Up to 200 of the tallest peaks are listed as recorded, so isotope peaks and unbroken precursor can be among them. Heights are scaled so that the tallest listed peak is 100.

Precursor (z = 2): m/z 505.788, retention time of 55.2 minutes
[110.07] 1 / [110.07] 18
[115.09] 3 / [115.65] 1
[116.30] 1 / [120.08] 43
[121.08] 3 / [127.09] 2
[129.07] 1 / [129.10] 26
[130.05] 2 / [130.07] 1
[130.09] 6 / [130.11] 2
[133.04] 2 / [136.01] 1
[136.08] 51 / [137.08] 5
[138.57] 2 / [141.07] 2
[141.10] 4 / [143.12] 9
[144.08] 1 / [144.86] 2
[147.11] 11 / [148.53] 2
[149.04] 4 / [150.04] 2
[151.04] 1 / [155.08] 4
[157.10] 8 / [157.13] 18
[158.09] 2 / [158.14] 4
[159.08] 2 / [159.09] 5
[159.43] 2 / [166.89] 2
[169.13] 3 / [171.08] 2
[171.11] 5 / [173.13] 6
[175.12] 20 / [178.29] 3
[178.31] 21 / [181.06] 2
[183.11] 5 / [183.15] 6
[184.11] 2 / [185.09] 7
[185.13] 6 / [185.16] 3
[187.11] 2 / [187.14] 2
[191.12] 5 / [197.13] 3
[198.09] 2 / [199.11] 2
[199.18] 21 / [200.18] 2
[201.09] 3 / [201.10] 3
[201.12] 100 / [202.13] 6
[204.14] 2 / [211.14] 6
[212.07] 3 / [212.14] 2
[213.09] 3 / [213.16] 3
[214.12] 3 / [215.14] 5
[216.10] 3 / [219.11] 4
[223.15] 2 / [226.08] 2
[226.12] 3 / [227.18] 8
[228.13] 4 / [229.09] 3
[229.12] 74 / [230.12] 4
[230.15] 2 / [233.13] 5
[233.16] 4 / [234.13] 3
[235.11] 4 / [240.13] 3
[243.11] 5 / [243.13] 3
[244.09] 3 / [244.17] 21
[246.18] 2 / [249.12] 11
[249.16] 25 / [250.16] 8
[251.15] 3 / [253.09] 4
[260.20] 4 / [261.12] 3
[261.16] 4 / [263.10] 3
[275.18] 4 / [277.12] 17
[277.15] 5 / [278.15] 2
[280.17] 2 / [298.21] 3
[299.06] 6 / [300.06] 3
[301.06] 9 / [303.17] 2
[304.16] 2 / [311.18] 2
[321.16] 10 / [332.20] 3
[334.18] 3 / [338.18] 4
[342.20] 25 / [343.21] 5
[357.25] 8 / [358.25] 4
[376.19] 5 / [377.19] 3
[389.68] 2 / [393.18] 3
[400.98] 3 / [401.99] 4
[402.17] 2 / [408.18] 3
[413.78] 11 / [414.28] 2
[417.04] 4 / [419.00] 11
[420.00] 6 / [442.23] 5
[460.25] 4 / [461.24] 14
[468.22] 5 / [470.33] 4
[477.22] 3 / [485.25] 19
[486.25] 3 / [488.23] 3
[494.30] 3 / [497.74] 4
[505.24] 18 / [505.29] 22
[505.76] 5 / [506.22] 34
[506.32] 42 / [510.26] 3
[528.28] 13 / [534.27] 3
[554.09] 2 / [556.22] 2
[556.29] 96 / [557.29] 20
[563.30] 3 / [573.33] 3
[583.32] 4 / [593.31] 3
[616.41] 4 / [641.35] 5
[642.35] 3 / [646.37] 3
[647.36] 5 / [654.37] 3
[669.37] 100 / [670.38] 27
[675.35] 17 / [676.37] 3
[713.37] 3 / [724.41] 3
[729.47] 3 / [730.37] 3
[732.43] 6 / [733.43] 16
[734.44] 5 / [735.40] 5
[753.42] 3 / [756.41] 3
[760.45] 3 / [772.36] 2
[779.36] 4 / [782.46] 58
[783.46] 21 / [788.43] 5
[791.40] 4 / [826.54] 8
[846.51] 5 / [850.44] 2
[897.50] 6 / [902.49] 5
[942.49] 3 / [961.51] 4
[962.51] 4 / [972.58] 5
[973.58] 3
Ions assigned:
175.12	y1 +R
338.18	y2 +Y
485.25	y3 +F
556.29	y4 +A
669.37	y5 +I
782.46	y6 +L
229.12	b2 +DL
342.20	b3 +L
158.09	y1-NH3
321.16	y2-NH3
468.22	y3-NH3
201.12	a2
157.13	internal-IA-CO
185.13	internal-IA
191.12	internal-AF-CO
199.18	internal-LL-CO
219.11	internal-AF
227.18	internal-LL
298.21	internal-LIA
120.08	Imm-F
136.08	Imm-Y
121.08	Imm-F M+1
137.08	Imm-Y M+1
158.14	internal-IA-CO M+1
200.18	internal-LL-CO M+1
202.13	a2 M+1
230.12	b2 M+1
343.21	b3 M+1
486.25	y3 M+1
557.29	y4 M+1
670.38	y5 M+1
783.46	y6 M+1
Potential peptides:
- DLLIAFYR	0.98
Modified residues: none
Chemical formula: C49H75N11O12
Theoretical neutral mass: 1009.5597 Da
Matched intensity: 47%
Bonds covered: 6 of 7
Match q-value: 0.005

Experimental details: Proteins were digested with trypsin. Recorded with HCD fragmentation (instrument: Orbitrap Fusion Lumos).